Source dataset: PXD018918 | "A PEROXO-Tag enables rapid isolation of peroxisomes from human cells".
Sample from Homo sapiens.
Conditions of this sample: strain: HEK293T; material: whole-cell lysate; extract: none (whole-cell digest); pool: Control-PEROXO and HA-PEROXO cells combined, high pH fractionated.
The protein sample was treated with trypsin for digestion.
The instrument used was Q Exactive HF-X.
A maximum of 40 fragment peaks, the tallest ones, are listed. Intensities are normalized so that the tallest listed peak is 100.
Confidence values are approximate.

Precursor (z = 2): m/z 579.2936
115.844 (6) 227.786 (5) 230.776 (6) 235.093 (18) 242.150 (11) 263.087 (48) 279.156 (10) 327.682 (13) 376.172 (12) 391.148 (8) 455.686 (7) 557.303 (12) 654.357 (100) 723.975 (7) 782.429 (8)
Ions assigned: 235.093 (a2+), 242.150 (internal LQ), 263.087 (b2+), 279.156 (y5++), 327.682 (y6++), 376.172 (b3+), 391.148 (internal C[+45.9877]LQ), 557.303 (y5+), 654.357 (y6+)
First choice: IC[+45.9877]LQPPPTSR, 0.90
Molecular formula: C49H84N14O14S2; Intensity explained: 85%; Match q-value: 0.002; Protein match: Valine--tRNA ligase (VARS1, P26640); Residues: 40-49; Neutral mass: 1156.573 Da; Stretches of unproven order: I1-C2, P6-R10